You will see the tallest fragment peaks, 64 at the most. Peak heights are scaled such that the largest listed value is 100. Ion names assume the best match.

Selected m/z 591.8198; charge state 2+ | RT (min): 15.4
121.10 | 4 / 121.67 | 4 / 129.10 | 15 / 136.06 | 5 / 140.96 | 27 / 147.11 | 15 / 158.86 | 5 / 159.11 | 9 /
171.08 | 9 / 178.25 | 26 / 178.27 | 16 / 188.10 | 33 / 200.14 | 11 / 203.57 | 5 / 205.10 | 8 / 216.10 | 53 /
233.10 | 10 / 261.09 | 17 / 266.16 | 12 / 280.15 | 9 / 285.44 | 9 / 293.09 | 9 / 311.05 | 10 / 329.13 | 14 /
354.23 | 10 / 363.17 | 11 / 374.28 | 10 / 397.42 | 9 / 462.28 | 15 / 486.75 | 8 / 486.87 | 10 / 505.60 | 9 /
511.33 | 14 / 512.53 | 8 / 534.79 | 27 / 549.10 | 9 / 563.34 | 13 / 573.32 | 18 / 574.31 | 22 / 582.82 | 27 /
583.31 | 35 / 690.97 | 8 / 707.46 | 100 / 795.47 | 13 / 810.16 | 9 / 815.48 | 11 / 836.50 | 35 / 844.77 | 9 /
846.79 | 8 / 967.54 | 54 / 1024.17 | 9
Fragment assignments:
707.46,y6
967.54,y8
216.10,b2
583.31,p-NH3^2
836.50,y7
188.10,a2
582.82,p-H2O^2
534.79,y9^2
261.09,internal ME
147.11,y1
462.28,internal PVHK
129.10,y1-H2O
329.13,b3-H2O
511.33,y4
266.16,internal HK
374.28,y3
354.23,y6^2
233.10,internal TM
205.10,internal TM-CO
Possible sequences:
1) NTMEPVHKVK (firm)
Chemical formula: C51H87N15O15S; Intensity explained: 60%; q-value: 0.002; From protein: HMG box transcription factor BBX (BBX, Q8WY36); Residues: 792-801; Taxon: Homo sapiens

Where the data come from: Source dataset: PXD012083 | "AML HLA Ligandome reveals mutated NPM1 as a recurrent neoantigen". Sample: Homo sapiens. Experimental condition: clinical group: acute myeloid leukemia; extract: HLA-bound peptides (immunoprecipitation). The analysis was done without digesting the sample with a protease. Fragmentation by HCD.